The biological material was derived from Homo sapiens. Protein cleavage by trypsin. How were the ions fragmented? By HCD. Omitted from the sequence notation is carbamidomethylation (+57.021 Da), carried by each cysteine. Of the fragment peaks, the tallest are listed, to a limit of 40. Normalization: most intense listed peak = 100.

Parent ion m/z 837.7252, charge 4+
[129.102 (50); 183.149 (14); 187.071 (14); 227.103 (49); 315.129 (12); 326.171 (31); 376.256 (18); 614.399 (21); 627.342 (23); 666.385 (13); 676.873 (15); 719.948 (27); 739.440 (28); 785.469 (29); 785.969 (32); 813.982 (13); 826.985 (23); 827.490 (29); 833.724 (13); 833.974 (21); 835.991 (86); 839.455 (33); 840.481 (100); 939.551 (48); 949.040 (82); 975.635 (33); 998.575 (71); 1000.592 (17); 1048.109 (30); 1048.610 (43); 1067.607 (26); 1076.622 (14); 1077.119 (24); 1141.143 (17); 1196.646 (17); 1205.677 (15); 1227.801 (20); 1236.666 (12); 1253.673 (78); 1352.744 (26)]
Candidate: KVVGKFSIRLVPNMTPEVVGEQVTSYLTKK - fairly confident
Theoretical neutral mass: 3346.8687 Da
Precursor error: +0.9 ppm
Intensity explained: 88%
Bonds covered: 13 of 29
Protein: Cytosolic non-specific dipeptidase (CNDP2, Q96KP4)
Location: 335-364
Neutral mass: 3346.872 Da
Order not fixed by the main ion series: K1-V11, P12-N13, P16-E17, S25-L27, T28-K30
Assignments:
129.102 y1-H2O
187.071 internal GE
227.103 internal PE
315.129 internal GEQ
326.171 internal PEV
376.256 y3
614.399 b11(2+)
627.342 y11(2+)
676.873 y12(2+)
719.948 b13(2+)
739.440 y6
785.469 b14(2+)
785.969 b14(2+) 13C
826.985 b15-H2O(2+)
827.490 b15-H2O(2+) 13C
835.991 b15(2+)
839.455 y15(2+)
840.481 y7
939.551 y8
949.040 b17(2+)
998.575 b18(2+)
1048.109 b19(2+)
1048.610 b19(2+) 13C
1067.607 y9
1076.622 b20(2+)
1077.119 b20(2+) 13C
1141.143 b21(2+)
1196.646 y10
1227.801 b11
1253.673 y11
1352.744 y12